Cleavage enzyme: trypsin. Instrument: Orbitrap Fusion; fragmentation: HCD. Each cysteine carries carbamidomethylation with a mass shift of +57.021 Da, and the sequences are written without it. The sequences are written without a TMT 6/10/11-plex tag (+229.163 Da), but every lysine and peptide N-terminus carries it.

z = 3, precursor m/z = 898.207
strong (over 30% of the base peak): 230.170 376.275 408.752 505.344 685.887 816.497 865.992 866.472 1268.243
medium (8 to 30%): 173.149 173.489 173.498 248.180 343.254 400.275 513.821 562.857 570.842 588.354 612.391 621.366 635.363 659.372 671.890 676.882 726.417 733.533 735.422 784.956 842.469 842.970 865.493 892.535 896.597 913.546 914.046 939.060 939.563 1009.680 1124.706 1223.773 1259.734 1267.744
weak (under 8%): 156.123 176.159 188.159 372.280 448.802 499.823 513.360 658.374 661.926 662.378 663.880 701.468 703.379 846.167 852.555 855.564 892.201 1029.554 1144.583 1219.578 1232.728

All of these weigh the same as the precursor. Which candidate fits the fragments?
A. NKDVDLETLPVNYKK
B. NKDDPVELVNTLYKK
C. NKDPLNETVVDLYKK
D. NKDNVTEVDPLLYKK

Result: C, NKDPLNETVVDLYKK.

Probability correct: 0.99
Annotated peaks:
230.170  intact tag
376.275  y1
408.752  b3++
448.802  y3++
505.344  y4++
513.821  b5++
562.857  y5++
570.842  b6++
612.391  y6++
635.363  b7++
661.926  y7++
676.882  b8-H2O++
685.887  b8++
701.468  b2
726.417  b9-H2O++
733.533  y2
735.422  b9++
784.956  b10++
816.497  b3
842.469  b11++
842.970  b11++ isotope
892.201  p-H2O+++
892.535  p-NH3+++
896.597  y3
913.546  b4
939.060  y12++
939.563  y12++ isotope
1009.680  y4
1124.706  y5
1223.773  y6